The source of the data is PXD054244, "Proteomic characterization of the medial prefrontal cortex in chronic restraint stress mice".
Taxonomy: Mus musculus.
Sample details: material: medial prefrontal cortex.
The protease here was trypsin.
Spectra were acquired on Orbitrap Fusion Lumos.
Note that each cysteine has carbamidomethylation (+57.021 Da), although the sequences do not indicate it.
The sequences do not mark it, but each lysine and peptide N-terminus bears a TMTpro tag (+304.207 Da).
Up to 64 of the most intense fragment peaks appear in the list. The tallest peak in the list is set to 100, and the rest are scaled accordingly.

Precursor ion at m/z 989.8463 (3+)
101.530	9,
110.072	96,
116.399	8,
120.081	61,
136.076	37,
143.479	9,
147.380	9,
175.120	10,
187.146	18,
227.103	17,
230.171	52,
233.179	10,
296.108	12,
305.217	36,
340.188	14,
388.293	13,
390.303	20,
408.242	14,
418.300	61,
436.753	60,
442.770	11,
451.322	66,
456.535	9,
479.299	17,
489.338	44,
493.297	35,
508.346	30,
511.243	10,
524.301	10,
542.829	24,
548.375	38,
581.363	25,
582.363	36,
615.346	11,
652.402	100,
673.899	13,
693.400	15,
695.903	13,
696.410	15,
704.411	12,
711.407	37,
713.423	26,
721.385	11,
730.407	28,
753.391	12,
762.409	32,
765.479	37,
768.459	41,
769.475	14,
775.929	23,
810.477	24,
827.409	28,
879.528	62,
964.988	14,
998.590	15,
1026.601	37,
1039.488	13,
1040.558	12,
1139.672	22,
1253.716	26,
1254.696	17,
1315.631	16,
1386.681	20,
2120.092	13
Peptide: IAYINFLNHCYVDTEVEMK, almost certain
PTMs: only the fixed ones
Molecular formula: C122[13C]14H209N27[15N]4O38S2
Precursor mass error: +0.1 ppm
Source protein: Inositol 1,4,5-trisphosphate-gated calcium channel ITPR1 (Itpr1, P11881)
Position in protein: 1420-1438
Taxon: Mus musculus
Residues whose order the peaks leave open: C10-D13, T14-E15
Peaks accounted for: 110.072 immonium H | 120.081 immonium F | 136.076 immonium Y | 305.217 cleaved tag | 390.303 a1 | 418.300 b1 | 451.322 y1 | 489.338 b2 | 582.363 y2 | 652.402 b3 | 693.400 y3-H2O | 695.903 b9++ | 696.410 b9++ 13C | 711.407 y3 | 765.479 b4 | 810.477 y4 | 879.528 b5 | 1026.601 b6 | 1040.558 y6 | 1139.672 b7 | 1253.716 b8